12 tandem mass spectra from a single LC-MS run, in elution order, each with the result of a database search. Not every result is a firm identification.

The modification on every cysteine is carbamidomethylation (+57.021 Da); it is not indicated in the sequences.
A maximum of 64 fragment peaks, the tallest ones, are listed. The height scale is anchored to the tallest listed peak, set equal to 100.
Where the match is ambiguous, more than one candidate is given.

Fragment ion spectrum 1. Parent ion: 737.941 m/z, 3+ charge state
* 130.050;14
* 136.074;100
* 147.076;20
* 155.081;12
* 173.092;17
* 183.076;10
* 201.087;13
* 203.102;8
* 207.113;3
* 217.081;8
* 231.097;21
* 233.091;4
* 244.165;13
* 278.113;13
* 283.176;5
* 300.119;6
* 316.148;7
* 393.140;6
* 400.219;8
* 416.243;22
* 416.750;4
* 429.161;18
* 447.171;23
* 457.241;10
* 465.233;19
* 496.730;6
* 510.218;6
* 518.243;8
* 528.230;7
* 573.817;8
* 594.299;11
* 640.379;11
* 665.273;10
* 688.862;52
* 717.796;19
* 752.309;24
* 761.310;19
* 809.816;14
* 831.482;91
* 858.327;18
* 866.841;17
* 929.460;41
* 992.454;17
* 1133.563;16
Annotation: y1 = 147.076, y4 = 400.219, y5 = 457.241, y6 = 594.299, y10 = 992.454, y10++ = 496.730, b2 = 201.087, y1-NH3 = 130.050, y14-H3PO4++ = 717.796, y15-H3PO4++ = 761.310, b2-H2O = 183.076, a2 = 173.092, int(YND) = 393.140, imm. Y = 136.074
Leading candidate: EAYNDSS(ph)DEESSSHHGPGVQ - 80%; else EAYNDS(ph)SDEESSSHHGPGVQ - 10%

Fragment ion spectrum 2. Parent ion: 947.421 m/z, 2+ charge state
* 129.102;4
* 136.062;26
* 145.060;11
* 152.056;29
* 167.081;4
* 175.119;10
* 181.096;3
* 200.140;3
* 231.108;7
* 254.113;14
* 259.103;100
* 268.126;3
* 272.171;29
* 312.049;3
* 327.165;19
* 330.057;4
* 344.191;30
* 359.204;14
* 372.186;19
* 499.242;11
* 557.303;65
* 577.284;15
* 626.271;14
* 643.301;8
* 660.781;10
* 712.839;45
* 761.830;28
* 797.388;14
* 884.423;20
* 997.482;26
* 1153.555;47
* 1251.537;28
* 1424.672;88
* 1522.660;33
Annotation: y1 = 175.119, y2 = 272.171, y3 = 359.204, y5 = 557.303, y13 = 1251.537, y13++ = 626.271, y16 = 1522.660, y16++ = 761.830, b2 = 145.060, b3 = 259.103, b4 = 372.186, b7 = 643.301, y9-H3PO4 = 797.388, y10-H3PO4 = 884.423, y13-H3PO4 = 1153.555, y13-H3PO4++ = 577.284, y14-H2O++ = 660.781, y16-H3PO4 = 1424.672, y16-H3PO4++ = 712.839, a3 = 231.108, a4 = 344.191
Leading candidate: SGNIPSSPTASGGGS(ph)PTSPR - 98%

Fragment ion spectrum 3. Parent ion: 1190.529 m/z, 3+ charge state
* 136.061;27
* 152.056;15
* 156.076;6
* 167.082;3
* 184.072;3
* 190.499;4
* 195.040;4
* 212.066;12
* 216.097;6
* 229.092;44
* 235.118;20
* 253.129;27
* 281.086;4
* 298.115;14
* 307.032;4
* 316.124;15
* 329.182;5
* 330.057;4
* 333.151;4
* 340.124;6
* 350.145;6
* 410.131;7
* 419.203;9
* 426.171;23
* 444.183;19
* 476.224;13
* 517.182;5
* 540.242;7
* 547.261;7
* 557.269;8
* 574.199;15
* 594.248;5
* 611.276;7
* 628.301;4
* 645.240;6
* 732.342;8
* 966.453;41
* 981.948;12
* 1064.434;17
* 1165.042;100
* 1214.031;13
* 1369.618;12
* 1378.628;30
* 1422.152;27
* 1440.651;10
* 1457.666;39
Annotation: y1 = 156.076, y2 = 253.129, y4 = 517.182, y5 = 574.199, y6 = 645.240, y10 = 1064.434, b2 = 229.092, b3 = 316.124, b4 = 444.183, b5 = 557.269, b6 = 628.301, y2-H2O = 235.118, y4-H3PO4 = 419.203, y5-H3PO4 = 476.224, y6-H3PO4 = 547.261, y8-H3PO4 = 732.342, y10-H3PO4 = 966.453, y14-H3PO4 = 1369.618, y20-H3PO4++ = 981.948, b2-NH3 = 212.066, b3-H2O = 298.115, b4-H2O = 426.171, b5-NH3 = 540.242, b6-NH3 = 611.276, int(SQ) = 216.097, int(SQI) = 329.182
Leading candidate: NNSQIASGQNQPQAAAGSHQLSMGQPHNAAGPS(ph)PH - 90%

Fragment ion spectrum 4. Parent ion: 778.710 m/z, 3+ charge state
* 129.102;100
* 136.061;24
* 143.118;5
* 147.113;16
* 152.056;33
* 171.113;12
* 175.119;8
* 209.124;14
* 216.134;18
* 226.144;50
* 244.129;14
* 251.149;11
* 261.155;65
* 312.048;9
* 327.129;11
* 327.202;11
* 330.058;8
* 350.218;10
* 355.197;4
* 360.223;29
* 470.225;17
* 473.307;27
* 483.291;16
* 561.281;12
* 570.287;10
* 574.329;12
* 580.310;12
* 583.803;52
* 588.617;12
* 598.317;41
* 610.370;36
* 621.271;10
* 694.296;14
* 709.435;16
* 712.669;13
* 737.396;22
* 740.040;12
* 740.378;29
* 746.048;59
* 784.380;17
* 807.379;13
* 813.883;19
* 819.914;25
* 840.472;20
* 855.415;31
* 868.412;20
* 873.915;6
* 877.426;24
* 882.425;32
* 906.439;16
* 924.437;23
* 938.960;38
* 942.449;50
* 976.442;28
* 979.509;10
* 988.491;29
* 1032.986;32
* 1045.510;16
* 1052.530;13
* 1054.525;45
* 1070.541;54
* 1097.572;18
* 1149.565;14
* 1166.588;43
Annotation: y1 = 147.113, y2 = 261.155, y3 = 360.223, y4 = 473.307, y5 = 610.370, y6 = 709.435, y7 = 840.472, y9 = 1097.572, b5 = 483.291, b6 = 598.317, b8 = 784.380, b9 = 855.415, y1-H2O = 129.102, y2-NH3 = 244.129, y10-H2O = 1166.588, y10-H2O++ = 583.803, y15-H3PO4++ = 819.914, y16-H3PO4++ = 877.426, y20-H3PO4++ = 1054.525, b6-H2O = 580.310, b10-H3PO4 = 924.437, b11-H3PO4 = 1052.530, b12-H3PO4++ = 570.287, b16-H3PO4++ = 813.883, b17-H3PO4++ = 882.425, b18-H3PO4++ = 938.960, b19-H3PO4++ = 988.491, b20-H3PO4++ = 1045.510, p-H3PO4+++ = 746.048, int(GL-CO) = 143.118, int(GL) = 171.113, int(KS) = 216.134, int(HL) = 251.149, int(LVN) = 327.202, int(VHL) = 350.218, int(PSGL) = 355.197, int(PSGLN(deam)) = 470.225
Leading candidate: KPSGLN(deam)GEAS(ph)KSQEMVHLVNK - 90%

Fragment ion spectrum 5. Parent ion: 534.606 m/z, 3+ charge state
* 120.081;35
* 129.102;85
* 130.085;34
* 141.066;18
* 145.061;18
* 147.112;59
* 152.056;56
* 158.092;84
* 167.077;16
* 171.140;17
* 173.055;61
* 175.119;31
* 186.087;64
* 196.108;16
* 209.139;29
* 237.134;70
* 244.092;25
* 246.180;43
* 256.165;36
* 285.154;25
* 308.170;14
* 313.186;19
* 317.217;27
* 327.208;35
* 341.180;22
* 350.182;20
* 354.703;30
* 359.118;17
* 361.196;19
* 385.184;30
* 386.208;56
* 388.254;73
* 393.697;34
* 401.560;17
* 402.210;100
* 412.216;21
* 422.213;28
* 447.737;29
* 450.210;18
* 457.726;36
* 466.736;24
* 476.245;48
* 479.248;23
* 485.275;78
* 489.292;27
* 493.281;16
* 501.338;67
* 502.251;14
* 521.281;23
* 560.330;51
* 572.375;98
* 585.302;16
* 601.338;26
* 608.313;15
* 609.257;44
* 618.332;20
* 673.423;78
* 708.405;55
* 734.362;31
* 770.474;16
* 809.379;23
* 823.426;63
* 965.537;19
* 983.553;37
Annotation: y1 = 147.112, y2 = 246.180, y3 = 317.217, y4 = 388.254, y5 = 501.338, y6 = 572.375, y7 = 673.423, y8 = 770.474, b2 = 186.087, b3 = 285.154, b4 = 422.213, b5 = 521.281, b6 = 608.313, y1-H2O = 129.102, y1-NH3 = 130.085, y11-H3PO4 = 983.553, b8-H3PO4 = 734.362, b10-H3PO4++ = 466.736, b11-H3PO4++ = 502.251, a2 = 158.092, int(ALA) = 256.165, int(AVH) = 308.170
Leading candidate: NAVHVSGS(ph)PTALAAVK - 95%

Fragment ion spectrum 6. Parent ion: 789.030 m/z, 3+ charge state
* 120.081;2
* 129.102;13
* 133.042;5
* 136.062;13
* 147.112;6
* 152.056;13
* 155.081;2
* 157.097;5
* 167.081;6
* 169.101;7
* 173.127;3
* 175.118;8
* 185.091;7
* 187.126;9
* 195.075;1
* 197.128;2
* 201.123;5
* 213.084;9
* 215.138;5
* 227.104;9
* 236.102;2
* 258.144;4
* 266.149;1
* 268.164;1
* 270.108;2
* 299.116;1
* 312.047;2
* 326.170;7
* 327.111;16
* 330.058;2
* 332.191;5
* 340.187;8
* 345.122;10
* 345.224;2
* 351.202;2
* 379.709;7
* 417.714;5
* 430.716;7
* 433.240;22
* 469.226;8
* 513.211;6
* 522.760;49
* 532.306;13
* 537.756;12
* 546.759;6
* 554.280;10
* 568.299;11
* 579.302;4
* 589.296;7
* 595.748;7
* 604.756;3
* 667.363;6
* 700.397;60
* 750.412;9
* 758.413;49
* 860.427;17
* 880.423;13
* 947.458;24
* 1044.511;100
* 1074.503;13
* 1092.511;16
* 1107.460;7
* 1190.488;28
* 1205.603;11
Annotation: y1 = 147.112, y3 = 332.191, y4 = 433.240, y5 = 532.306, y7 = 700.397, y8 = 860.427, y8++ = 430.716, y9 = 947.458, y10 = 1044.511, y10++ = 522.760, y11++ = 579.302, b5 = 554.280, b10 = 1107.460, b11++ = 604.756, y1-H2O = 129.102, y2-NH3 = 258.144, b9-H3PO4 = 880.423, b11-H2O = 1190.488, b11-H2O++ = 595.748, int(PS-CO) = 157.097, int(PS-H2O) = 167.081, int(VT-CO) = 173.127, int(PS) = 185.091, int(TL-H2O) = 197.128, int(VT) = 201.123, int(TL) = 215.138, int(PAV) = 268.164, int(PSC-H2O) = 327.111, int(PSC) = 345.122, int(PSCPA) = 513.211, imm. C(cam) = 133.042
Leading candidate: VSMVHGSS(ph)LETLPSCPAVTGQK - 40%; else VSMVHGS(ph)SLETLPSCPAVTGQK - 40%; else VS(ph)MVHGSSLETLPSCPAVTGQK - 10%

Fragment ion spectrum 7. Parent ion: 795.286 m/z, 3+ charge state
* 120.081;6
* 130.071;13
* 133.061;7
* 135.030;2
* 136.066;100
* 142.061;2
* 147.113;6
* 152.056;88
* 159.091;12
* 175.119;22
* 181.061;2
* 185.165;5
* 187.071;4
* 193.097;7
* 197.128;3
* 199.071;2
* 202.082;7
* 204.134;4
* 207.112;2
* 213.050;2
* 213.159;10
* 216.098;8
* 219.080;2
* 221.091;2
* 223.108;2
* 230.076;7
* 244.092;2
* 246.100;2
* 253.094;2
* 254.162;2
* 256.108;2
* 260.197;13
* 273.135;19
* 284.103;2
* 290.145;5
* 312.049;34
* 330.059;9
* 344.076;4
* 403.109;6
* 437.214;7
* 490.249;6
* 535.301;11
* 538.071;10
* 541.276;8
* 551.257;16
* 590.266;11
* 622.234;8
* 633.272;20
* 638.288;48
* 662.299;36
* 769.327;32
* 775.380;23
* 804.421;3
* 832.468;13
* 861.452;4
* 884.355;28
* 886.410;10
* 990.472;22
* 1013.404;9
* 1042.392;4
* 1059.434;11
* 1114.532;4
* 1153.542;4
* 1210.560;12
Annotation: y1 = 175.119, y2 = 290.145, y3 = 437.214, y4 = 551.257, y5 = 638.288, y6 = 769.327, y7 = 884.355, y8 = 1013.404, b2-NH3 = 284.103, a2 = 273.135, imm. F = 120.081, imm. W = 159.091
Leading candidate: NWKDWEDDS(ph)DEDMSNFDR - 90%

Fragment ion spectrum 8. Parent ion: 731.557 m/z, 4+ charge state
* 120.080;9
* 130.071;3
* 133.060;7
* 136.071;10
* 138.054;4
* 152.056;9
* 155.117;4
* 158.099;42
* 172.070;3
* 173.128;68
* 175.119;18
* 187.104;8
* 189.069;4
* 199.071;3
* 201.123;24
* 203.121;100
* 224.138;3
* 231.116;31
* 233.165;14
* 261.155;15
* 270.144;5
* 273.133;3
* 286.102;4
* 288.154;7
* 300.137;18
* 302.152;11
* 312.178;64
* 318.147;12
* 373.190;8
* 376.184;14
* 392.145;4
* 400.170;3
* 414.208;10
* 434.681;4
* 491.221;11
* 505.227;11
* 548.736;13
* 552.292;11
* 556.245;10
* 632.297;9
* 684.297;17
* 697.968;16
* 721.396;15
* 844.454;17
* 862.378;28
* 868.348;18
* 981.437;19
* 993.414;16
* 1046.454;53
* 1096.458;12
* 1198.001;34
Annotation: y1 = 175.119, y2 = 312.178, y4 = 556.245, y6++ = 400.170, b2 = 231.116, b3 = 318.147, y7-H3PO4 = 868.348, y7-H3PO4++ = 434.681, y8-H3PO4 = 981.437, y8-H3PO4++ = 491.221, y9-H3PO4 = 1096.458, y9-H3PO4++ = 548.736, y18-H3PO4++ = 1046.454, y21-H3PO4++ = 1198.001, b3-H2O = 300.137, a2 = 203.121, int(SI-CO) = 173.128, int(SI) = 201.123, int(SIS-H2O) = 270.144, int(SIS) = 288.154, int(PFGHL) = 552.292, imm. F = 120.080
Leading candidate: MVSISSEPFGHLVDDDDIS(ph)DQEDHR - 98%

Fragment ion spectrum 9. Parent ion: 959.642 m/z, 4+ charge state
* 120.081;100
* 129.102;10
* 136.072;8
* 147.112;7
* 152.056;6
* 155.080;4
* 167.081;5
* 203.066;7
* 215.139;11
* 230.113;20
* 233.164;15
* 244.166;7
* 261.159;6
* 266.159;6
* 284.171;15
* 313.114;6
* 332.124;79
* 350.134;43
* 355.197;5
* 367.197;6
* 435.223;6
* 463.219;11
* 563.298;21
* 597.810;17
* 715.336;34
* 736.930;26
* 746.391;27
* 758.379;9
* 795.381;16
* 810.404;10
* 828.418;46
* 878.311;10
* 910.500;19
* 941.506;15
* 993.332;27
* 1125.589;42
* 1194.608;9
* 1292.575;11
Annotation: y1 = 147.112, y2 = 284.171, y6 = 715.336, y7 = 828.418, y8 = 941.506, y10 = 1125.589, y10++ = 563.298, y11 = 1292.575, y14++ = 795.381, b2 = 203.066, b3 = 350.134, b4 = 463.219, y1-H2O = 129.102, y2-H2O = 266.159, y7-H2O = 810.404, y11-H3PO4 = 1194.608, y11-H3PO4++ = 597.810, y14-H3PO4++ = 746.391, b3-H2O = 332.124, a4 = 435.223, int(FI-CO) = 233.164, int(FI) = 261.159, imm. F = 120.081
Leading candidate: DSFIENS(ph)SSNCTSGSSKPNS(ph)PSIS(ph)PSILSNTEHK - 15%; else DSFIENSS(ph)SNCTSGSSKPNS(ph)PSIS(ph)PSILSNTEHK - 15%; else DSFIENS(ph)SSNCTSGSS(ph)KPNSPSIS(ph)PSILSNTEHK - 5%; else DSFIENSS(ph)SNCTSGSS(ph)KPNSPSIS(ph)PSILSNTEHK - 5%; else none of these - 60%

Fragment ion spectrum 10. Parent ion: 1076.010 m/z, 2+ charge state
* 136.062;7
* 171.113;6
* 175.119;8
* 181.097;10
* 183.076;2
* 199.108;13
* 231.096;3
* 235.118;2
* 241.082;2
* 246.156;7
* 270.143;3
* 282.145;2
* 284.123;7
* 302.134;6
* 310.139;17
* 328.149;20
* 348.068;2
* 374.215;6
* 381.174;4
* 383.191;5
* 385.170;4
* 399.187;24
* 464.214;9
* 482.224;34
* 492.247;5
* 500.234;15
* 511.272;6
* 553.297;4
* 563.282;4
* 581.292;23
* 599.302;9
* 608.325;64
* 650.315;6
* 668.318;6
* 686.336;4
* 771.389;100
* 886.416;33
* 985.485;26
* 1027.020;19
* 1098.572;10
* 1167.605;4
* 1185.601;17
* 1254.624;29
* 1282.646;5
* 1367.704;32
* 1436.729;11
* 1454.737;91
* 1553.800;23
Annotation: y1 = 175.119, y2 = 246.156, y3 = 374.215, y4 = 511.272, y5 = 608.325, y6 = 771.389, y7 = 886.416, y8 = 985.485, y9 = 1098.572, y10 = 1185.601, b2 = 199.108, b3 = 328.149, b4 = 399.187, b5 = 500.234, b6 = 599.302, b7 = 686.336, y11-H3PO4 = 1254.624, y12-H3PO4 = 1367.704, y13-H3PO4 = 1454.737, y14-H3PO4 = 1553.800, b2-H2O = 181.097, b3-H2O = 310.139, b4-H2O = 381.174, b5-H2O = 482.224, b6-H2O = 581.292, b7-H2O = 668.318, b13-H3PO4 = 1282.646, a2 = 171.113, p-H3PO4++ = 1027.020, int(TE) = 231.096, int(PH) = 235.118, int(TEA-H2O) = 284.123, int(TEA) = 302.134
Leading candidate: PTEATVSLS(ph)SLVDYPHQAR - 95%

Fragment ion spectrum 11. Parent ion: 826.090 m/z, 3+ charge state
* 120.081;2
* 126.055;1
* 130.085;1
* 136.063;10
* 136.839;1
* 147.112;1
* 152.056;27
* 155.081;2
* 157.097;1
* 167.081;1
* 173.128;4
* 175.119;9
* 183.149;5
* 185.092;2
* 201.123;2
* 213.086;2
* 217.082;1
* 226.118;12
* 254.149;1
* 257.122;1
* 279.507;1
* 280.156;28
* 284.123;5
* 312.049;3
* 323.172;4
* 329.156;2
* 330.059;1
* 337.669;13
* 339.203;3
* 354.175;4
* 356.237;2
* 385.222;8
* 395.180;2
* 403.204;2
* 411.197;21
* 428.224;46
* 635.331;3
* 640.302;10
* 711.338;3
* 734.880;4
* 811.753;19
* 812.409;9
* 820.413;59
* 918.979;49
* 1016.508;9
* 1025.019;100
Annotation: y1 = 175.119, y3 = 403.204, y4++ = 280.156, y5++ = 337.669, y6++ = 395.180, y12++ = 734.880, y16++ = 918.979, y18++ = 1025.019, b3 = 428.224, b5 = 640.302, b6 = 711.338, y5-NH3++ = 329.156, y18-NH3++ = 1016.508, b3-NH3 = 411.197, p-NH3+++ = 820.413, int(PS-CO) = 157.097, int(PS-H2O) = 167.081, int(PS) = 185.092, int(DP) = 213.086, int(PDA) = 284.123, int(PIQ) = 339.203
Leading candidate: (carb)-RLDPDAIPSPIQVIEDDRNNR - 40%; else none of these - 60%

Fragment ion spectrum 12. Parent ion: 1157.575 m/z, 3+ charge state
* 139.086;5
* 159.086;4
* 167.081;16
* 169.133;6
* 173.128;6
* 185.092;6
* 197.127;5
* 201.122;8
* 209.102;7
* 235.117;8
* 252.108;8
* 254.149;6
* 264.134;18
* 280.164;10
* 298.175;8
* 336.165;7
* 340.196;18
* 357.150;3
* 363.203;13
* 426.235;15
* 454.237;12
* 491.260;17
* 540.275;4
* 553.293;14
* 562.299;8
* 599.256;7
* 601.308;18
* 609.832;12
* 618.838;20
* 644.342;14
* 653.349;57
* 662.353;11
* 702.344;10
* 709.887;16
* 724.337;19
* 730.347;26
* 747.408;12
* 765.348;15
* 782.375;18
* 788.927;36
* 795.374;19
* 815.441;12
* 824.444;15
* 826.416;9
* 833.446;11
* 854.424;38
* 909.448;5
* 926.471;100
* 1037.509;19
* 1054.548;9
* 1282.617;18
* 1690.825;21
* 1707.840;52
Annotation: y3 = 340.196, y4 = 454.237, y5 = 601.308, y6 = 730.347, y8 = 926.471, y11 = 1282.617, y15 = 1707.840, y15++ = 854.424, y8-NH3 = 909.448, y9-NH3 = 1037.509, y15-NH3 = 1690.825, b2-H3PO4 = 167.081, b3-H3PO4 = 264.134, b4-H3PO4 = 363.203, b5-H3PO4 = 491.260, b8-H3PO4 = 826.416, b11-H3PO4++ = 562.299, b12-H3PO4++ = 618.838, b13-H3PO4++ = 662.353, b13-H2O++ = 702.344, b15-H3PO4++ = 747.408, b17-H3PO4++ = 833.446, int(PV-CO) = 169.133, int(VT-CO) = 173.128, int(PS) = 185.092, int(PV) = 197.127, int(VT) = 201.122, int(HA) = 209.102, int(PH) = 235.117, int(NH) = 252.108, int(TPV-H2O) = 280.164, int(TPV) = 298.175, int(PHT) = 336.165, int(QNN) = 357.150, int(PSLQ) = 426.235, int(PSLQN) = 540.275, int(PVEFNH) = 724.337
Leading candidate: S(ph)PPVQPHTPVTISLGTAPSLQNNQPVEFNHAI - 90%; else SPPVQPHT(ph)PVTISLGTAPSLQNNQPVEFNHAI - 10%

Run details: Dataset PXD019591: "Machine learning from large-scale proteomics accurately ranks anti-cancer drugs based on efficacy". This one is from Homo sapiens. Proteomic and phosphoproteomic profiling of a panel of AML, esophageal and hepatocellular carcinoma cell lines, each grown in three independent cultures, to train a machine learning model that ranks anti-cancer drugs by efficacy. Runs are basal profiles without drug treatment. Experimental condition: material: cancer cell line. Proteins were digested with trypsin. Measured on Q Exactive Plus.